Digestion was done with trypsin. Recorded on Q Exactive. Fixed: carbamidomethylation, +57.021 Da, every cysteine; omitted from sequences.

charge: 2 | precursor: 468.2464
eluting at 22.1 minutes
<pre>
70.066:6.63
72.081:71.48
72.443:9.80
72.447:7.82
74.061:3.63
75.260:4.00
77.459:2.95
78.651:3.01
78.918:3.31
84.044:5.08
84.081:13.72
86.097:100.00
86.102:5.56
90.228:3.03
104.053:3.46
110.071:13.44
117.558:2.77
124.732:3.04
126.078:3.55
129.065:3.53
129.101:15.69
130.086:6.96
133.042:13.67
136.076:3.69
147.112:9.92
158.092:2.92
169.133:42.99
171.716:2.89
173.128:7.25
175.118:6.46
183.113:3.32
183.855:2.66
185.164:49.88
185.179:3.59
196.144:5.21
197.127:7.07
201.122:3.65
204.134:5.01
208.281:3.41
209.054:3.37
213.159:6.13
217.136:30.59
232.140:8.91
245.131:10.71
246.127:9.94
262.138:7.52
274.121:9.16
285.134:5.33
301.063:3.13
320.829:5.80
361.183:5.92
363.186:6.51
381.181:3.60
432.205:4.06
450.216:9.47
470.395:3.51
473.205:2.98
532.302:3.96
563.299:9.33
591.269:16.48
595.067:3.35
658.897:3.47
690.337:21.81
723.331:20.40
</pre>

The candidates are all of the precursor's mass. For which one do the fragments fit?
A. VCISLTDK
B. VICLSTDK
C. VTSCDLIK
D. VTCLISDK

B fits best.

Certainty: high, 99%
Annotation:
m/z 147.112: y1
m/z 262.138: y2
m/z 363.186: y3
m/z 450.216: y4
m/z 563.299: y5
m/z 723.331: y6
m/z 213.159: b2
m/z 129.101: y1-H2O
m/z 130.086: y1-NH3
m/z 432.205: y4-H2O
m/z 185.164: a2
m/z 173.128: int(LS-CO)
m/z 183.113: int(LS-H2O)
m/z 201.122: int(LS)
m/z 246.127: int(IC-CO)
m/z 274.121: int(IC)
m/z 72.081: imm(V)
m/z 74.061: imm(T)
m/z 84.081: imm(K-NH3)
m/z 86.097: imm(L/I)
m/z 133.042: imm(C(cam))